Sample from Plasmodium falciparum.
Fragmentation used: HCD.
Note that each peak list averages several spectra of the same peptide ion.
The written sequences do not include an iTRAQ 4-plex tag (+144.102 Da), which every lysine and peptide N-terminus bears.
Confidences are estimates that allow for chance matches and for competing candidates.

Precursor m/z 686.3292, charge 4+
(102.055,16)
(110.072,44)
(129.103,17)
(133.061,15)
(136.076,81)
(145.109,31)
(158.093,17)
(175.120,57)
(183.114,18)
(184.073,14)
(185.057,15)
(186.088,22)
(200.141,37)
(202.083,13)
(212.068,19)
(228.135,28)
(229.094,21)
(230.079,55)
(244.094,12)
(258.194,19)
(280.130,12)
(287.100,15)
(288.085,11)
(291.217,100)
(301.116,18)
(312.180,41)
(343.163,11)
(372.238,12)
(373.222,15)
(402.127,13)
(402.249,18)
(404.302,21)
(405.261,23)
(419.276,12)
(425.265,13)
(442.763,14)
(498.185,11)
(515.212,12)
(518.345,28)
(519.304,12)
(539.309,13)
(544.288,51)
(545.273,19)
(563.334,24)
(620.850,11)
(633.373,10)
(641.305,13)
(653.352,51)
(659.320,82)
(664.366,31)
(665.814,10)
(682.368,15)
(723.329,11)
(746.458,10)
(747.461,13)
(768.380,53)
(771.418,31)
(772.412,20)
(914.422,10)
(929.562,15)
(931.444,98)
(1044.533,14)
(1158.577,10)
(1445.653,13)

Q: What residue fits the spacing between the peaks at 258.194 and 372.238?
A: Difference 114.044, in line with asparagine (N) (residue mass 114.043).

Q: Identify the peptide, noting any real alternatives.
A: INGDNINADNINGDNIYDNNIHR, 99%

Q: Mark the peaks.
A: y7 931.444, Imm-Y 136.076, y1 175.120, int(DN) 230.079, y6 768.380, b4 544.288, y5 653.352, Imm-H 110.072, y2 312.180, int(NI-CO) 200.141, b6 771.418, intact tag 145.109, int(NI) 228.135, int(NA) 186.088, int(NN) 229.094, b6 M+1 772.412, b1 258.194, int(NAD) 301.116, y1-NH3 158.093, int(NGD) 287.100, y8 1044.533, int(DN-CO) 202.083, y4 539.309, b5-NH3 641.305, y3 425.265, b2 372.238, int(DNI) 343.163, y11++ 665.814, y9 1158.577, y7-NH3 914.422

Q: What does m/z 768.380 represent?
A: m/z 768.380 is labelled y6, which refers to the last 6 residues (DNNIHR), charge 1+.

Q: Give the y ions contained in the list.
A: y1, y2, y3, y4, y5, y6, y7, y8, y9 and y11.

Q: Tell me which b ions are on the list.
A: b1, b2, b4 and b6.